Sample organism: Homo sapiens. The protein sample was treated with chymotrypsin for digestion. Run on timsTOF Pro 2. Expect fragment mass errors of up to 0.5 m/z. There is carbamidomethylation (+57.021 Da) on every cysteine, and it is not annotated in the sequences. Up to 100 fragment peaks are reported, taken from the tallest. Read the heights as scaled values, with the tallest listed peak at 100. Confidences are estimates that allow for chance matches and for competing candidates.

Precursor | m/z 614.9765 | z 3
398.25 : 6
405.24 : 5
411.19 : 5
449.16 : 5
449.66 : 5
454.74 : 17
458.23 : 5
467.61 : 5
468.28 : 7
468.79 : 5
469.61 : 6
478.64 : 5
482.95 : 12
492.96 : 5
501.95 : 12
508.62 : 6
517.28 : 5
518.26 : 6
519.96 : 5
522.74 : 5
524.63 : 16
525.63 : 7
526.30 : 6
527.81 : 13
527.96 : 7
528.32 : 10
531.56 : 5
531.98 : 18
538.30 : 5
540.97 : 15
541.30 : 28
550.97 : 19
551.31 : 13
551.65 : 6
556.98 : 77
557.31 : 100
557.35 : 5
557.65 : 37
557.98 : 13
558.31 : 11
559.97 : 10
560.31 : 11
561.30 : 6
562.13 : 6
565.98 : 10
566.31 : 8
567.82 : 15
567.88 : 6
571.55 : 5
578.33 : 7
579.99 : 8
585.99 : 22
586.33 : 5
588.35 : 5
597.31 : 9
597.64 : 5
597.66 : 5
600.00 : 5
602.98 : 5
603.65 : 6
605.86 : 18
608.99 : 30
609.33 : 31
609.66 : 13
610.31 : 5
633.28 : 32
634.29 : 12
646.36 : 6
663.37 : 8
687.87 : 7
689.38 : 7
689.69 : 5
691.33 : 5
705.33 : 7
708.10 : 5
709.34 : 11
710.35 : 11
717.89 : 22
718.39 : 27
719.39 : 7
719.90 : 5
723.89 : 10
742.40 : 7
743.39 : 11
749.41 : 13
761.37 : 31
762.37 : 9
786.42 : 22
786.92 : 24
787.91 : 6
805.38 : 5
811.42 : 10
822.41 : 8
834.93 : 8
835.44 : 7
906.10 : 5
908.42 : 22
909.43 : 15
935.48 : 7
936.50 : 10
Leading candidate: SSPHGKDLLFKDSAHGF, 0.99
Mods: none
Elemental formula: C83H123N23O25
Precursor mass error: +0.9 ppm
Explained intensity: 33%
Backbone bonds with an ion: 9 of 16
Source protein: Serotransferrin (TF, P02787)
Location: 305-321
Organism: Homo sapiens
Observed mass: 1841.908 Da
What each peak is: 557.31 [y(15)+++], 633.28 [y(6)+], 761.37 [y(7)+], 609.33 [prec-H2O+++], 786.42 [y(14)++], 908.42 [y(8)+], 717.89 [y(13)++], 605.86 [b(11)++], 454.74 [y(8)++], 909.43 [y(8)+ 13C], 567.82 [y(10)++], 634.29 [y(6)+ 13C], 743.39 [y(7)-H2O+], 709.34 [b(7)+], 762.37 [y(7)+ 13C], 663.37 [b(12)++], 822.41 [b(8)+], 935.48 [b(9)+], 518.26 [y(5)+]